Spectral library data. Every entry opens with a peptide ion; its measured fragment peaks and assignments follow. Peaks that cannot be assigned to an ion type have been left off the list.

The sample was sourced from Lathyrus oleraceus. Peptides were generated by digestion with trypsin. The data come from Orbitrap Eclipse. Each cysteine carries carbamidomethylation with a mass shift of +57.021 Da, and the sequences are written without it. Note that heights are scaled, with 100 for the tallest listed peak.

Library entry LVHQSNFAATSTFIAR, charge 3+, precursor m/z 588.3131
110.07 → 12 (Imm-H)
120.08 → 70 (Imm-F)
173.09 → 5 (AT internal)
175.12 → 18 (y1)
185.16 → 9 (a2)
246.16 → 12 (y2)
266.13 → 13 (HQ internal)
340.18 → 7 (b6(2+))
350.22 → 15 (b3)
359.24 → 22 (y3)
405.20 → 9 (b7-NH3(2+))
413.72 → 18 (b7(2+))
424.74 → 8 (y8-H2O(2+))
437.20 → 6 (TSTF internal)
440.72 → 8 (b8-NH3(2+))
449.23 → 11 (b8(2+))
467.20 → 9 (HQSN internal)
478.28 → 11 (b4)
506.31 → 52 (y4)
565.31 → 9 (b5)
607.36 → 61 (y5)
661.34 → 14 (b6-H2O)
679.35 → 43 (b6)
694.39 → 87 (y6)
750.39 → 7 (b14-H2O(2+))
777.43 → 7 (y7-H2O)
795.44 → 83 (y7)
809.40 → 6 (b7-NH3)
826.42 → 53 (b7)
848.46 → 29 (y8-H2O)
866.47 → 100 (y8)
880.44 → 7 (b8-NH3)
897.46 → 32 (b8)
919.50 → 13 (y9-H2O)
937.51 → 20 (y9)
968.50 → 18 (b9)
Match confidence: secure

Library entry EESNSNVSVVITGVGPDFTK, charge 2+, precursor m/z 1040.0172
147.11 → 8 (y1)
202.08 → 14 (SN internal)
241.08 → 10 (b2-H2O)
259.09 → 7 (b2)
289.12 → 7 (SNS internal)
328.11 → 10 (b3-H2O)
395.23 → 12 (y3)
442.16 → 10 (b4-H2O)
529.19 → 15 (b5-H2O)
607.31 → 28 (y5)
644.22 → 12 (b6-NH3)
646.31 → 8 (y6-H2O)
661.25 → 8 (b6)
664.33 → 100 (y6)
742.30 → 32 (b7-H2O)
760.31 → 18 (b7)
763.40 → 19 (y7)
820.43 → 45 (y8)
921.47 → 63 (y9)
1034.55 → 68 (y10)
1035.56 → 71 (y10 M+1)
1133.62 → 61 (y11)
1134.62 → 77 (y11 M+1)
1232.68 → 14 (y12)
1319.72 → 66 (y13)
1418.78 → 12 (y14)
Match confidence: secure

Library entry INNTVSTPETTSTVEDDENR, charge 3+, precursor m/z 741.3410
173.13 → 13 (TV-CO internal)
175.12 → 9 (y1)
183.11 → 6 (TV-H2O internal)
199.11 → 8 (TP internal)
201.12 → 10 (TV internal)
211.11 → 4 (b2-NH3)
216.10 → 4 (NT internal)
227.10 → 18 (PE internal)
228.13 → 17 (b2)
229.09 → 4 (NN internal)
289.16 → 12 (y2)
310.14 → 6 (TPE-H2O internal)
312.13 → 8 (NNT-H2O internal)
328.15 → 11 (TPE internal)
330.14 → 6 (NNT internal)
342.18 → 6 (b3)
418.20 → 17 (y3)
425.21 → 11 (b4-H2O)
429.20 → 12 (TPET internal)
438.69 → 4 (y7(2+))
443.23 → 9 (b4)
524.28 → 10 (b5-H2O)
533.23 → 21 (y4)
542.29 → 9 (b5)
629.33 → 4 (b6)
648.26 → 35 (y5)
712.36 → 7 (b7-H2O)
713.35 → 9 (b7-NH3)
730.38 → 5 (b7)
737.82 → 7 (y13-H2O(2+))
746.82 → 12 (y13(2+))
759.29 → 9 (y6-H2O)
777.30 → 100 (y6)
876.37 → 53 (y7)
938.46 → 6 (b9-H2O)
977.42 → 38 (y8)
1064.45 → 40 (y9)
1165.50 → 15 (y10)
1266.55 → 12 (y11)
Match confidence: secure

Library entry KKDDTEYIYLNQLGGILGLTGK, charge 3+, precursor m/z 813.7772
129.10 → 8 (b2(2+))
136.08 → 25 (Imm-Y)
147.11 → 6 (y1)
186.13 → 4 (y2-H2O)
204.13 → 7 (y2)
243.11 → 7 (NQ internal)
249.16 → 15 (YI-CO internal)
277.16 → 8 (YI internal)
305.18 → 13 (y3)
356.19 → 6 (LNQ internal)
391.20 → 6 (YLN internal)
475.29 → 22 (y5)
519.81 → 5 (y11-H2O(2+))
578.78 → 8 (b9(2+))
588.37 → 23 (y6)
635.32 → 9 (b10(2+))
692.34 → 9 (b11(2+))
717.35 → 6 (b6)
756.37 → 13 (b12(2+))
758.48 → 14 (y8)
815.50 → 100 (y9)
880.41 → 20 (b7)
928.58 → 39 (y10)
993.49 → 37 (b8)
1156.56 → 24 (b9)
1170.68 → 20 (y12)
1269.64 → 14 (b10)
1383.69 → 7 (b11)
1446.85 → 6 (y14)
1511.74 → 6 (b12)
Match confidence: secure

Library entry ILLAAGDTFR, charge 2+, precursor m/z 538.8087
86.10 → 49 (Imm-L/I)
120.08 → 5 (Imm-F)
157.13 → 9 (LA-CO internal)
158.09 → 1 (y1-NH3)
175.12 → 7 (y1)
185.13 → 8 (LA internal)
199.18 → 72 (a2)
227.18 → 48 (b2)
256.17 → 3 (LAA internal)
298.21 → 6 (LLA internal)
305.16 → 2 (y2-NH3)
322.19 → 2 (y2)
340.26 → 9 (b3)
369.25 → 4 (LLAA internal)
383.30 → 1 (a4)
411.30 → 2 (b4)
423.24 → 17 (y3)
425.72 → 1 (y8(2+))
595.28 → 30 (y5)
649.29 → 2 (y6-NH3)
666.32 → 56 (y6)
720.33 → 2 (y7-NH3)
737.36 → 78 (y7)
833.42 → 2 (y8-NH3)
850.44 → 100 (y8)
963.52 → 11 (y9)
Match confidence: secure

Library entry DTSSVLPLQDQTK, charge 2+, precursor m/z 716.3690
129.10 → 2 (y1-H2O)
147.11 → 2 (y1)
159.11 → 1 (SV-CO internal)
187.11 → 1 (SV internal)
189.09 → 8 (a2)
199.07 → 5 (b2-H2O)
217.08 → 9 (b2)
242.15 → 3 (LQ internal)
244.09 → 1 (QD internal)
248.16 → 2 (y2)
256.13 → 7 (SSV-H2O internal)
274.14 → 2 (SSV internal)
286.10 → 8 (b3-H2O)
339.20 → 3 (PLQ internal)
357.18 → 2 (LQD internal)
358.21 → 1 (y3-H2O)
359.19 → 2 (y3-NH3)
373.14 → 16 (b4-H2O)
376.22 → 3 (y3)
391.15 → 3 (b4)
415.22 → 5 (y7(2+))
462.22 → 3 (a5)
471.77 → 3 (y8(2+))
472.20 → 18 (b5-H2O)
490.21 → 4 (b5)
491.25 → 6 (y4)
582.29 → 4 (PLQDQ internal)
585.29 → 2 (b6-H2O)
601.29 → 1 (y5-H2O)
602.28 → 2 (y5-NH3)
603.30 → 2 (b6)
619.31 → 6 (y5)
683.33 → 3 (PLQDQT internal)
811.43 → 5 (y7-H2O)
812.41 → 3 (y7-NH3)
829.44 → 100 (y7)
924.52 → 2 (y8-H2O)
942.53 → 42 (y8)
1041.59 → 8 (y9)
1128.63 → 5 (y10)
1215.65 → 4 (y11)
Match confidence: secure